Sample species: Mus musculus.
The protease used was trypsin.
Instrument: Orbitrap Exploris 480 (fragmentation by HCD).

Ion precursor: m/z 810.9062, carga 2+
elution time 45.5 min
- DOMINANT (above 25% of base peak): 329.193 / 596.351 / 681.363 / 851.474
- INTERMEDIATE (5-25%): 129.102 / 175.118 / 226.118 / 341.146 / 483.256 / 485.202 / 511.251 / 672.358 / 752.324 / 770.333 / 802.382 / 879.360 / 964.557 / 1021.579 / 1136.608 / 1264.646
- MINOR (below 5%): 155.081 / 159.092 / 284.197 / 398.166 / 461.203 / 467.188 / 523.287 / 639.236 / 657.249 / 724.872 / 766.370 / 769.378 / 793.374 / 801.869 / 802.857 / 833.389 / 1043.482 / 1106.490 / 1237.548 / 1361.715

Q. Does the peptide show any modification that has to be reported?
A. Yes, the peptide carries deamidation on N7.

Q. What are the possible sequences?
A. DGSPGAN[+0.9840]GIPGTPGIPGR [0.99]

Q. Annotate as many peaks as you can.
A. [(155.08, "PG internal"), (175.12, "y1"), (226.12, "PGA internal"), (329.19, "y3"), (341.15, "PGAN[+0.9840] internal"), (398.17, "PGAN[+0.9840]G internal"), (467.19, "b6-H2O"), (485.20, "b6"), (511.25, "PGAN[+0.9840]GI internal"), (523.29, "PGTPGI internal"), (596.35, "y6"), (639.24, "b8-H2O"), (657.25, "b8"), (672.36, "y15-H2O 2+"), (681.36, "y15 2+"), (724.87, "y16 2+"), (752.32, "b9-H2O"), (770.33, "b9"), (802.38, "parent-NH3 2+"), (851.47, "y9"), (964.56, "y10"), (1021.58, "y11"), (1136.61, "y12"), (1361.72, "y15")]

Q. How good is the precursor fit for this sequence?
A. With a calculated m/z of 810.9025, the error comes to +4.6 ppm.

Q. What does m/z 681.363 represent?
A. m/z 681.363 = y15 2+; the last 15 residues (PGANGIPGTPGIPGR), charge 2+.

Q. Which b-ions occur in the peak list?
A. b6, b8 and b9.

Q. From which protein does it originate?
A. Collagen triple helix repeat-containing protein 1 (Cthrc1, Q9D1D6), residues 68 to 85.